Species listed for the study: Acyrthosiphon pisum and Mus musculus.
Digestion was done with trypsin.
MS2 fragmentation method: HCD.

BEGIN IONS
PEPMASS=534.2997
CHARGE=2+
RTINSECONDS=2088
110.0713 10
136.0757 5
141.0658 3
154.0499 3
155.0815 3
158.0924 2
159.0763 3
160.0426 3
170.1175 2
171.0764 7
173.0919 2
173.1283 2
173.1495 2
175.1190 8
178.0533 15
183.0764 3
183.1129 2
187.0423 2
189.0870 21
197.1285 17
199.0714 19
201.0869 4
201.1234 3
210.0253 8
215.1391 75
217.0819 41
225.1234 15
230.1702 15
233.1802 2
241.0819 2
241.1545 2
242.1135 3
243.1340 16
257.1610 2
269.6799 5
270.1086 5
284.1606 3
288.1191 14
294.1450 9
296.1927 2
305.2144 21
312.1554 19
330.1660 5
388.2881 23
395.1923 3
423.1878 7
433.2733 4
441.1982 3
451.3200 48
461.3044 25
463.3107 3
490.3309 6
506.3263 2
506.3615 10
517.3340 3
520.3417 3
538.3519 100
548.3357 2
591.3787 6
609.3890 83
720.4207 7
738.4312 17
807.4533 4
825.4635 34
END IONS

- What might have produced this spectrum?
  ELSEASK(+304.21) - 99%

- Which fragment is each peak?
  internal AS-H2O 141.07
internal AS 159.08
internal EA-CO 173.09
internal LS-CO 173.13
internal EA-H2O 183.08
internal LS-H2O 183.11
internal SE-CO 189.09
internal SE-H2O 199.07
internal EA 201.09
internal LS 201.12
a2 215.14
internal SE 217.08
b2-H2O 225.12
b2 243.13
internal SEA-H2O 270.11
internal SEA 288.12
cleaved tag 305.21
b3-H2O 312.16
b3 330.17
b4-H2O 441.20
y1 451.32
y2-H2O 520.34
y2 538.35
y3-H2O 591.38
y3 609.39
y4-H2O 720.42
y4 738.43
y5-H2O 807.45
y5 825.46